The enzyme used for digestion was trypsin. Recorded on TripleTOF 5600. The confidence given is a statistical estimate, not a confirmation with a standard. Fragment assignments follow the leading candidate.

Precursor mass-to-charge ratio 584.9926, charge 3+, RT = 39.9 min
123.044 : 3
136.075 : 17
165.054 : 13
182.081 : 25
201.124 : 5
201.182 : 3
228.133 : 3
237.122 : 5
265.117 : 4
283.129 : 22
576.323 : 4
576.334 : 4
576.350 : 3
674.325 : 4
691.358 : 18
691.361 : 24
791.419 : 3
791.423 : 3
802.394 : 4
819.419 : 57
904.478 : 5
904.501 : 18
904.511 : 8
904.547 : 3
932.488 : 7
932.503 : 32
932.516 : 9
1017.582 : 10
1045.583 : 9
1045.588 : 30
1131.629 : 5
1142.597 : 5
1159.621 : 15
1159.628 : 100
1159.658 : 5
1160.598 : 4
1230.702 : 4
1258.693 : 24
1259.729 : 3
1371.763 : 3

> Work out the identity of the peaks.
182.081: y1; 283.129: y2; 576.334: b2; 691.361: b3; 819.419: b4; 932.516: b5; 1045.588: b6; 1159.628: b7; 1258.693: b8; 1371.763: b9; 265.117: y2-18; 1045.583: y9-17; 1160.598: y10-17; 674.325: b3-17; 802.394: b4-17; 1142.597: b7-17; 791.423: a4; 904.511: a5; 1131.629: a7; 1230.702: a8; 228.133: int(LN); 136.075: Y immonium

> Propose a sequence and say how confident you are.
(+304.21)-RDDQILNVLVTY 0.99

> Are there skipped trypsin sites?
Yes; the enzyme missed 1, after R1.

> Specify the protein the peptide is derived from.
Legume lectin domain-containing protein (Ahy_A09g041451, A0A445BCT0), residues 187 to 198; it is shared, with other genes numbering 1.

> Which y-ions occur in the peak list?
y1 and y2.